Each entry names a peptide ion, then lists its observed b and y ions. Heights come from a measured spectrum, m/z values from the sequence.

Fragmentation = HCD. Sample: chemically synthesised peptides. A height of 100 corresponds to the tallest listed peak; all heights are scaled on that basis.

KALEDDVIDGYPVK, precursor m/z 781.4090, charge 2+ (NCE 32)
```text
[147.1128,27] <y1>;
[200.1394,9] <b2>;
[246.1812,7] <y2>;
[313.2234,11] <b3>;
[343.2340,100] <y3>;
[442.2660,7] <b4>;
[500.2533,2] <b9²⁺>;
[506.2973,6] <y4>;
[528.7640,1] <b10²⁺>;
[557.2930,8] <b5>;
[563.3188,43] <y5>;
[672.3199,9] <b6>;
[678.3457,16] <y6>;
[771.3883,14] <b7>;
[791.4298,14] <y7>;
[884.4724,9] <b8>;
[890.4982,11] <y8>;
[999.4993,14] <b9>;
[1005.5251,11] <y9>;
[1056.5208,14] <b10>;
[1120.5521,20] <y10>;
[1219.5841,29] <b11>;
[1249.5947,16] <y11>;
[1362.6787,16] <y12>;
[1415.7053,3] <b13>;
[1433.7158,14] <y13>
```

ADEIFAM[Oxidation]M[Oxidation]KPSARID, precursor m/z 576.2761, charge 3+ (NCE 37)
```text
[134.0448,1] <y1>;
[187.0713,50] <b2>;
[316.1139,33] <b3>;
[329.6796,3] <y6²⁺>;
[393.7271,3] <y7²⁺>;
[403.2299,2] <y3>;
[429.1980,2] <b4>;
[467.2448,5] <y8²⁺>;
[474.2671,3] <y4>;
[540.7625,8] <y9²⁺>;
[561.2991,6] <y5>;
[576.2810,16] <y10²⁺>;
[649.8152,18] <y11²⁺>;
[658.3519,100] <y6>;
[706.3572,3] <y12²⁺>;
[786.4468,15] <y7>;
[828.3920,1] <y14²⁺>;
[933.4822,5] <y8>;
[1151.5547,1] <y10>
```

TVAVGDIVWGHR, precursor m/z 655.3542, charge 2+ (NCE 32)
```text
[175.1190,12] <y1>;
[201.1234,69] <b2>;
[272.1605,63] <b3>;
[312.1779,4] <y2>;
[369.1993,16] <y3>;
[371.2289,4] <b4>;
[428.2504,3] <b5>;
[470.2434,6] <y8²⁺>;
[519.7776,7] <y9²⁺>;
[543.2773,2] <b6>;
[555.2786,37] <y4>;
[654.3470,26] <y5>;
[767.4311,28] <y6>;
[882.4581,15] <y7>;
[939.4796,100] <y8>;
[1038.5480,36] <y9>;
[1109.5851,62] <y10>
```

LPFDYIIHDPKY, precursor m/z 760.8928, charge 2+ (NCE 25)
```text
[182.0812,2] <y1>;
[211.1441,9] <b2>;
[310.1761,6] <y2>;
[358.2125,3] <b3>;
[407.2289,100] <y3>;
[473.2395,9] <b4>;
[522.2559,7] <y4>;
[557.7820,2] <b9²⁺>;
[636.3028,8] <b5>;
[655.8244,9] <y10²⁺>;
[659.3148,10] <y5>;
[670.3559,27] <b11²⁺>;
[704.3508,61] <y11²⁺>;
[749.3868,14] <b6>;
[772.3988,10] <y6>;
[862.4709,7] <b7>;
[885.4828,6] <y7>;
[999.5298,9] <b8>;
[1048.5463,8] <y8>;
[1114.5568,99] <b9>;
[1163.5731,10] <y9>;
[1310.6416,15] <y10>;
[1407.6943,3] <y11>
```

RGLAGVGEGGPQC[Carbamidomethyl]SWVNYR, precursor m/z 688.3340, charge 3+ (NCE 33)
```text
[175.1190,19] <y1>;
[306.1848,3] <b7²⁺>;
[327.2139,3] <b3>;
[338.1823,12] <y2>;
[370.7061,3] <b8²⁺>;
[398.2510,6] <b4>;
[399.2169,5] <b9²⁺>;
[427.7276,3] <b10²⁺>;
[452.2252,35] <y3>;
[455.2725,12] <b5>;
[551.2936,41] <y4>;
[554.3409,34] <b6>;
[605.2771,23] <y9²⁺>;
[611.3624,16] <b7>;
[620.2986,5] <b13²⁺>;
[633.7878,2] <y10²⁺>;
[737.3729,35] <y5>;
[740.4050,30] <b8>;
[797.4265,29] <b9>;
[824.4050,59] <y6>;
[854.4479,100] <b10>;
[984.4356,75] <y7>;
[1079.5592,15] <b12>;
[1112.4941,17] <y8>;
[1209.5470,12] <y9>;
[1239.5898,3] <b13>;
[1266.5684,2] <y10>;
[1323.5898,5] <y11>;
[1326.6219,6] <b14>
```

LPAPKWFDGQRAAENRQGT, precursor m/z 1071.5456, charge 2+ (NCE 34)
```text
[211.1441,36] <b2>;
[575.2896,45] <y5>;
[594.2974,82] <y11²⁺>;
[693.4083,9] <b6>;
[846.4064,27] <y8>;
[919.4764,27] <b16²⁺>;
[930.9586,36] <y16²⁺>;
[955.5036,73] <b8>;
[966.4772,27] <y17²⁺>;
[1012.0165,18] <b18²⁺>;
[1012.5251,18] <b9>;
[1015.0035,27] <y18²⁺>;
[1187.5875,100] <y11>;
[1567.8016,9] <b14>
```

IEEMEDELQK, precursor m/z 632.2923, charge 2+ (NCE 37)
```text
[147.1128,25] <y1>;
[243.1339,61] <b2>;
[275.1714,20] <y2>;
[372.1765,15] <b3>;
[388.2554,23] <y3>;
[517.2980,13] <y4>;
[632.3250,100] <y5>;
[747.2866,6] <b6>;
[761.3676,18] <y6>;
[892.4081,18] <y7>;
[1021.4506,23] <y8>;
[1150.4933,13] <y9>
```

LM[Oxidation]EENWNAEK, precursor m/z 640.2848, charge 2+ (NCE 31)
```text
[147.1128,25] <y1>;
[261.1267,52] <b2>;
[276.1554,13] <y2>;
[347.1925,19] <y3>;
[390.1693,14] <b3>;
[461.2354,31] <y4>;
[519.2119,5] <b4>;
[583.7428,14] <y9²⁺>;
[633.2549,2] <b5>;
[647.3148,18] <y5>;
[761.3577,29] <y6>;
[819.3342,2] <b6>;
[890.4003,33] <y7>;
[1004.4142,1] <b8>;
[1019.4429,100] <y8>;
[1166.4783,9] <y9>
```

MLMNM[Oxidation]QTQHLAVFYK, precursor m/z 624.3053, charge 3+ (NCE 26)
```text
[147.1128,9] <y1>;
[245.1318,24] <b2>;
[310.1761,6] <y2>;
[376.1723,2] <b3>;
[457.2445,6] <y3>;
[553.8033,4] <y9²⁺>;
[627.3501,6] <y5>;
[658.3014,4] <b11²⁺>;
[691.3503,11] <y11²⁺>;
[707.8356,2] <b12²⁺>;
[740.4341,4] <y6>;
[748.3718,35] <y12²⁺>;
[813.8920,100] <y13²⁺>;
[870.4340,22] <y14²⁺>;
[877.4930,6] <y7>;
[1106.5994,2] <y9>;
[1234.6578,2] <y10>
```

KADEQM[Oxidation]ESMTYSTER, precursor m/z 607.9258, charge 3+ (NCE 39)
```text
[175.1190,77] <y1>;
[304.1616,12] <y2>;
[315.1663,19] <b3>;
[360.1551,12] <b6²⁺>;
[405.2092,15] <y3>;
[444.2089,19] <b4>;
[492.2412,92] <y4>;
[572.2675,27] <b5>;
[655.3046,100] <y5>;
[719.3029,15] <b6>;
[756.3522,96] <y6>;
[848.3455,15] <b7>;
[887.3928,38] <y7>;
[935.3775,12] <b8>;
[974.4247,15] <y8>
```

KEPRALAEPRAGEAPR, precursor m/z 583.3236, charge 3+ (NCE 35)
```text
[175.1190,11] <y1>;
[272.1717,2] <y2>;
[343.2088,5] <y3>;
[427.2356,100] <y8²⁺>;
[527.2755,2] <y10²⁺>;
[529.2729,2] <y5>;
[574.8304,4] <b10²⁺>;
[600.3100,6] <y6>;
[610.3489,3] <b11²⁺>;
[619.3360,3] <y12²⁺>;
[703.3810,7] <b13²⁺>;
[738.8995,3] <b14²⁺>;
[766.4570,1] <b7>;
[787.4259,2] <b15²⁺>;
[895.4996,24] <b8>
```